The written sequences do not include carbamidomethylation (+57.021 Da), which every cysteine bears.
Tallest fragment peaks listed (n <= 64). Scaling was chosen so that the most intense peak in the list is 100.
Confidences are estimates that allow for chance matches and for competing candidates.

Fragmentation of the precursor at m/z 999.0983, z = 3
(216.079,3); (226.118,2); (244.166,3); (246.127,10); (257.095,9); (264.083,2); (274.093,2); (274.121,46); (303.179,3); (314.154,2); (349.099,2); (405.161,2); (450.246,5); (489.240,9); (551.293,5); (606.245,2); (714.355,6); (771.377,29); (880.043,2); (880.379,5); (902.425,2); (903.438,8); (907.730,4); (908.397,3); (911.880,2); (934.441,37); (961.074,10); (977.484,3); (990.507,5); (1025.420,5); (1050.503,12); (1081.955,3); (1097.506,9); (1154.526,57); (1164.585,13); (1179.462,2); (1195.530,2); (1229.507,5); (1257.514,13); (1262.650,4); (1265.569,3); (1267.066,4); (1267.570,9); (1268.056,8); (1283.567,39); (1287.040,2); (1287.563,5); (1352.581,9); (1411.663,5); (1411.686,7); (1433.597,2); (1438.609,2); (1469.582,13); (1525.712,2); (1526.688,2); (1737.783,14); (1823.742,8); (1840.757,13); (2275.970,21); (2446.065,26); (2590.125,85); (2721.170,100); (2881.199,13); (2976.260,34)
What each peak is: 450.246 [y4]; 551.293 [y5 +T]; 714.355 [y6 +Y]; 771.377 [y7 +G]; 934.441 [y8 +Y]; 1097.506 [y9 +Y]; 1154.526 [y10 +G]; 1283.567 [y11 +E]; 1411.663 [y12 +K]; 1525.712 [y13 +N]; 1025.420 [y17²⁺]; 1081.955 [y18²⁺ +L]; 1195.530 [y20²⁺ +LN]; 274.121 [b2 +LC]; 405.161 [b3 +M]; 1265.569 [y11-H2O]; 1287.563 [y23-NH3²⁺]; 1352.581 [y24-H2O²⁺]; 1823.742 [b16-H2O]; 246.127 [a2]; 349.099 [int CMG]
ID: LCMGSGLNLCEPNNKEGYYGYTGAFR, carrying an aluminium ion in place of three protons (+23.958 Da) at an undetermined site
Confidence: 0.90
From protein: Serotransferrin (TF, P02787)
Organism: Homo sapiens
Measured neutral mass: 2994.273 Da

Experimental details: The biological material was derived from Homo sapiens. Label-free proteomics of cerebrospinal fluid from children with bacterial meningitis, viral meningitis and non-infected hospital controls. The aim is to find proteins that distinguish bacterial meningitis from the other groups as diagnostic biomarkers. Protease for the digest: trypsin. Analysis was carried out on Q Exactive. Fragment m/z values are singly charged equivalents where a charge could be assigned, and as recorded otherwise.